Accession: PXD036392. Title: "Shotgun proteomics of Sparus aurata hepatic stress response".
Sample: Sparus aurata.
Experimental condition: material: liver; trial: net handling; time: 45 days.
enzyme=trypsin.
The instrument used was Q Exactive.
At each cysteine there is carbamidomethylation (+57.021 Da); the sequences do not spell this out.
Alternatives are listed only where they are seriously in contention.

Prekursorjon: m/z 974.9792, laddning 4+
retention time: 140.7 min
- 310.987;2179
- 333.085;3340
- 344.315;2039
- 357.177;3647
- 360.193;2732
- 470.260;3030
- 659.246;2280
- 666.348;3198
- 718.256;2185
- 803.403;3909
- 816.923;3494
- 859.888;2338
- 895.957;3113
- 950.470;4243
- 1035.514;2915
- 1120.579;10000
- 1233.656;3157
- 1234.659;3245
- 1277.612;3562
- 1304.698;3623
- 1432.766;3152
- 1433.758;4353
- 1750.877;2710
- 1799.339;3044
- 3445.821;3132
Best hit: LLQDLEVNHVEVDACGDAQSAAEGAALGLFHYDQLK (90%)
Modifications: only the fixed ones; Molecular formula: C169H262N46O58S; Mass error: +4.9 ppm; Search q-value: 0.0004; Source protein: Cytosol aminopeptidase (LAP3, A0A671YJU8); Residues the ladder does not order: L1-D4, L5-Q19, S20-A21, A22-E23, G24-A25, G28-L29, Y32-K36
Peak annotations:
666.35: y5
803.40: y6
950.47: y7
1120.58: y9
1233.66: y10
1304.70: y11
1432.77: y13
816.92: y15^2
895.96: y17^2
470.26: b4
333.09: int(CGD)
357.18: int(LQD)
1234.66: y10 13C
1433.76: y13 13C